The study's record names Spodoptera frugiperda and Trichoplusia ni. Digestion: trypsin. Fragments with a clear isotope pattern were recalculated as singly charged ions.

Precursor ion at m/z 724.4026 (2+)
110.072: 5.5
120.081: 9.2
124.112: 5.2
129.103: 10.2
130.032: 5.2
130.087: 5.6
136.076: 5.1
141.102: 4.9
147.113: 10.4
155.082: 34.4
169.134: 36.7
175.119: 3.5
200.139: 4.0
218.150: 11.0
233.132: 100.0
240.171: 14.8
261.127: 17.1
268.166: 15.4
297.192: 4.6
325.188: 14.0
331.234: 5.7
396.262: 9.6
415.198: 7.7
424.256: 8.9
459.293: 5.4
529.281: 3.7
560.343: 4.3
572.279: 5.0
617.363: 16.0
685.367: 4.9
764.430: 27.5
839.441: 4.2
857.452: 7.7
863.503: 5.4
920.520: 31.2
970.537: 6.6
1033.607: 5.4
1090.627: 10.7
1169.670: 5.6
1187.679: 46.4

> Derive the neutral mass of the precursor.
First m/z − 1.00728, then × 2: 1446.791 Da.

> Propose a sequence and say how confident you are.
M[+15.9949]LPGIGVFGTGAIAK
Estimated confidence: very high, 99%
Alternative assignments: none

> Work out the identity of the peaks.
120.081	imm(F)
129.103	y1-H2O
130.087	y1-NH3
147.113	y1
155.082	PG internal
200.139	y2-H2O
218.150	y2
233.132	a2
261.127	b2
268.166	LPG internal
325.188	PGIG internal
331.234	y3
415.198	b4
424.256	PGIGV internal
459.293	y5
560.343	y6
617.363	y7
764.430	y8
863.503	y9
920.520	y10
1033.607	y11
1090.627	y12
1169.670	y13-H2O
1187.679	y13

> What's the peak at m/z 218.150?
Ion y2 is the peak at m/z 218.150: the last 2 residues (AK), charge 1+.

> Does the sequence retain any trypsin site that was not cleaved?
None.

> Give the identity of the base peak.
The m/z 233.132 peak is a2, meaning the first 2 residues (ML), charge 1+, minus CO.

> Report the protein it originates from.
Glucose-fructose oxidoreductase domain-containing protein 1 (LOC118272379, A0A2H1W703, Spodoptera frugiperda), residues 1 to 15 (not unique: other genes encoding it, 1).